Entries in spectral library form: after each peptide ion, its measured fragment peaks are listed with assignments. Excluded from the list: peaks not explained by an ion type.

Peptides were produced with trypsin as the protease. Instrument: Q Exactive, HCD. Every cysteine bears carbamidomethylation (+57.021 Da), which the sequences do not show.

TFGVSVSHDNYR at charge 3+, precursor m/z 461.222
110.072 [117] [imm. H]  120.081 [350] [imm. F]  136.075 [82] [imm. Y]  158.095 [57] [y1-NH3]  175.119 [167] [y1]  221.128 [1000] [a2]  226.118 [114] [internal GVS-H2O]  244.129 [155] [internal GVS]  249.123 [78] [b2]  352.659 [142] [y5 2+]
387.170 [37] [y6-H2O 2+]  396.174 [206] [y6 2+]  445.708 [55] [y7 2+]  452.223 [170] [y3]  480.219 [42] [y8-H2O 2+]  489.224 [139] [y8 2+]  567.255 [227] [y4]  704.313 [129] [y5]  791.342 [443] [y6]  890.411 [78] [y7]
977.444 [189] [y8]
Confidence in the match: firm